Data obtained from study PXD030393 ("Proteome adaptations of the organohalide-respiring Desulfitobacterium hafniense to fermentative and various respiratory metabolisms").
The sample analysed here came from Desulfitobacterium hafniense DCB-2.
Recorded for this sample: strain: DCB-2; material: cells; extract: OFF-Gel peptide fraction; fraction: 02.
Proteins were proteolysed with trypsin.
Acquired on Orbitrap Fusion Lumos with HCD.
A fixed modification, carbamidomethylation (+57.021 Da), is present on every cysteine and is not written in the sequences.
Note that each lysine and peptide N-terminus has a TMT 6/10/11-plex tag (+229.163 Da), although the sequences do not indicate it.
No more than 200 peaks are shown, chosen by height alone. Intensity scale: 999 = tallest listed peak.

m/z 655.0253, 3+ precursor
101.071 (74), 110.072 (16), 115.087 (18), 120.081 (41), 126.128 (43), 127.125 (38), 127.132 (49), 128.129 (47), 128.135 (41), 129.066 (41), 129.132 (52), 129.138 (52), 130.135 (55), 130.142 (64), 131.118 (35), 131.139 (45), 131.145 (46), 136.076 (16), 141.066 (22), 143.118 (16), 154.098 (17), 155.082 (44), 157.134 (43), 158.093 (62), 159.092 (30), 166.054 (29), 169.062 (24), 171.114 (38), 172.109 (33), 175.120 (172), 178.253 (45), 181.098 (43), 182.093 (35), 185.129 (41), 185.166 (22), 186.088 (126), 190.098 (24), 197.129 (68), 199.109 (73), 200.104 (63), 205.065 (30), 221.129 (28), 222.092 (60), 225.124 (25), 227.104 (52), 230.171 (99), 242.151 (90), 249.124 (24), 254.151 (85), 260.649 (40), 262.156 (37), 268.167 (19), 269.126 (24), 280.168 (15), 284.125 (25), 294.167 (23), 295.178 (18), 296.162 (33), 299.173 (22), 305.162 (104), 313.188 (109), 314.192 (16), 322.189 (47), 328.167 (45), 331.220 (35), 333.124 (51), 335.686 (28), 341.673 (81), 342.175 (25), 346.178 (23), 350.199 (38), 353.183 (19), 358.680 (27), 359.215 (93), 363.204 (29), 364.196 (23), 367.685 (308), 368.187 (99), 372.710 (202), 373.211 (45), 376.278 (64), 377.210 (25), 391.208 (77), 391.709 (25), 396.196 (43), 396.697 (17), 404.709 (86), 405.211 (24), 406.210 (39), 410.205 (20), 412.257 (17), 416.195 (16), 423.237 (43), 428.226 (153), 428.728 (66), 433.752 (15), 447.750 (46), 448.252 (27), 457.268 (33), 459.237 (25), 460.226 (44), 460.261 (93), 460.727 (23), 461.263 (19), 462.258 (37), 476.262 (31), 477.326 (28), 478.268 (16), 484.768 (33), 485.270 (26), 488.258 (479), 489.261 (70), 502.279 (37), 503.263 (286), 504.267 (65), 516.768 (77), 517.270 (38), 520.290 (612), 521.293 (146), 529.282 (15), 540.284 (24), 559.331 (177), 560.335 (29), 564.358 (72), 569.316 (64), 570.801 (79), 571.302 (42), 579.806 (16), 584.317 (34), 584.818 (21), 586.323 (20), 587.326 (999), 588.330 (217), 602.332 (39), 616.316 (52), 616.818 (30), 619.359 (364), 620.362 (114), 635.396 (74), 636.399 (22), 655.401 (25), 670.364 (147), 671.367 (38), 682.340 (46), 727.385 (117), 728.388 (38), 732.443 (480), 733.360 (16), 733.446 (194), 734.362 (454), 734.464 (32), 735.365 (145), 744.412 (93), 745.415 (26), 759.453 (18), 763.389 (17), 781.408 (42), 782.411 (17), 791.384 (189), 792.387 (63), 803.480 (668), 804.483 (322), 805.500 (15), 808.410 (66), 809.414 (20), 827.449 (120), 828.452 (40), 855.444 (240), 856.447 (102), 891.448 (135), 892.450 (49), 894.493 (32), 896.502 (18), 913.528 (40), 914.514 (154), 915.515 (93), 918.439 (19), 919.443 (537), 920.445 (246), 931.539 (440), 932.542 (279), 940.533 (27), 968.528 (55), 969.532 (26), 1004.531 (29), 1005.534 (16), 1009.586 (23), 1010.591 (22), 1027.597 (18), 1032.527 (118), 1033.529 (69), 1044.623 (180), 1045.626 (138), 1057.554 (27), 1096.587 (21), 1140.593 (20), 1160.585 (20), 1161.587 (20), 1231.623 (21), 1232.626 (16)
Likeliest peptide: EEVM[Oxidation]GQLQAIVPTFR
ID confidence: 0.99
PTMs: oxidation on M4
Elemental formula: C84[13C]4H144N21[15N]O26S
Monoisotopic mass: 1962.0447 Da
From protein: Polysaccharide biosynthesis protein CapD (Dhaf_4505, B8FWK8)
Protein positions: 586-600
Species: Desulfitobacterium hafniense
Residues the ladder does not order: none
Annotated peaks:
| m/z | ion |
|---|---|
| 175.120 | y1 |
| 322.189 | y2 |
| 423.237 | y3 |
| 520.290 | y4 |
| 260.649 | y4(2+) |
| 619.359 | y5 |
| 732.443 | y6 |
| 803.480 | y7 |
| 931.539 | y8 |
| 1044.623 | y9 |
| 359.215 | b1 |
| 488.258 | b2 |
| 587.326 | b3 |
| 734.362 | b4 |
| 791.384 | b5 |
| 919.443 | b6 |
| 1032.527 | b7 |
| 1160.585 | b8 |
| 1231.623 | b9 |
| 158.093 | y1-17 |
| 305.162 | y2-17 |
| 406.210 | y3-17 |
| 502.279 | y4-18 |
| 503.263 | y4-17 |
| 602.332 | y5-17 |
| 913.528 | y8-18 |
| 914.514 | y8-17 |
| 457.268 | y8-18(2+) |
| 1027.597 | y9-17 |
| 569.316 | b3-18 |
| 670.364 | b4-64 |
| 727.385 | b5-64 |
| 855.444 | b6-64 |
| 968.528 | b7-64 |
| 1096.587 | b8-64 |
| 331.220 | a1 |
| 460.261 | a2 |
| 559.331 | a3 |
| 763.389 | a5 |
| 891.448 | a6 |
| 1004.531 | a7 |
| 157.134 | int AI-28 |
| 171.114 | int PT-28 |
| 172.109 | int QA-28 |
| 181.098 | int PT-18 |
| 185.129 | int AI |
| 186.088 | int GQ |
| 197.129 | int VP |
| 199.109 | int PT |
| 200.104 | int QA |
| 205.065 | int M[Oxidation]G |
| 221.129 | int TF-28 |
| 242.151 | int QL |
| 249.124 | int TF |
| 299.173 | int GQL |
| 313.188 | int LQA |
| 328.167 | int PTF-18 |
| 333.124 | int M[Oxidation]GQ |
| 346.178 | int PTF |
| 412.257 | int QAIV |
| 101.071 | imm(Q) |
| 120.081 | imm(F) |
| 230.171 | tag ion |
| 126.128 | tag reporter |
| 127.125 | tag reporter |
| 127.132 | tag reporter |
| 128.129 | tag reporter |
| 128.135 | tag reporter |
| 129.132 | tag reporter |
| 129.138 | tag reporter |
| 130.135 | tag reporter |
| 130.142 | tag reporter |
| 131.139 | tag reporter |
| 131.145 | tag reporter |
| 314.192 | int LQA+i |
| 461.263 | a2+i |
| 489.261 | b2+i |
| 504.267 | y4-17+i |
| 521.293 | y4+i |
| 560.335 | a3+i |
| 588.330 | b3+i |
| 620.362 | y5+i |
| 671.367 | b4-64+i |
| 728.388 | b5-64+i |
| 733.446 | y6+i |
| 735.365 | b4+i |
| 792.387 | b5+i |
| 804.483 | y7+i |
| 856.447 | b6-64+i |
| 892.450 | a6+i |
| 915.515 | y8-17+i |
| 920.445 | b6+i |
| 932.542 | y8+i |
| 969.532 | b7-64+i |
| 1005.534 | a7+i |
| 1033.529 | b7+i |
| 1045.626 | y9+i |
| 1161.587 | b8+i |
| 1232.626 | b9+i |